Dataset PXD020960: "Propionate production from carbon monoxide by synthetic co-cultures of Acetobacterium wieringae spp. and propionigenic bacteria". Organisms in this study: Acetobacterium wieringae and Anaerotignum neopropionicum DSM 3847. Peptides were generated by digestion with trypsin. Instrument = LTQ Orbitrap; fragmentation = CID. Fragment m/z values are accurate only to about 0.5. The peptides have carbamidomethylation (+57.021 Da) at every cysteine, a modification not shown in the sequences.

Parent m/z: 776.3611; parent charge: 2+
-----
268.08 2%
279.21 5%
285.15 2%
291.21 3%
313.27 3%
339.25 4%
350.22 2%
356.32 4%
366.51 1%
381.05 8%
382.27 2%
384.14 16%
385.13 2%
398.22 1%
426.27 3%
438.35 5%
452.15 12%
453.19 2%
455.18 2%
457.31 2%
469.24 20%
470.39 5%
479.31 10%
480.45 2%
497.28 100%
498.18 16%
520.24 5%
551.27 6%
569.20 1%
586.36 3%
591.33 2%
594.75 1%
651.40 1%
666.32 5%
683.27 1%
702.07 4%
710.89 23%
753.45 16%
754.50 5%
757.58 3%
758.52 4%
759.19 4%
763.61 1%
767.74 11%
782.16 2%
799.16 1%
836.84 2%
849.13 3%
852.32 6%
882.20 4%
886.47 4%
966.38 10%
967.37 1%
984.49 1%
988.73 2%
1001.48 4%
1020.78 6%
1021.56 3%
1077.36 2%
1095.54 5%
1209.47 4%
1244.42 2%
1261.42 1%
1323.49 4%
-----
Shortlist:
1. MPNNENVSDLFGSK (secure)
Modified residues: none | Elemental formula: C65H102N18O24S | Calculated monoisotopic mass: 1550.7035 Da | Precursor mass error: +2.7 ppm | Matched intensity: 26% | Cleavages seen: 11 of 13
Fragment matches: 291.21 -> y3 +GSK | 438.35 -> y4 +F | 551.27 -> y5 +L | 666.32 -> y6 +D | 753.45 -> y7 +S | 852.32 -> y8 +V | 966.38 -> y9 +N | 1095.54 -> y10 +E | 1209.47 -> y11 +N | 1323.49 -> y12 +N | 710.89 -> y13++ +P | 586.36 -> b5 | 886.47 -> b8 +NVS | 1001.48 -> b9 +D | 754.50 -> y7 13C | 967.37 -> y9 13C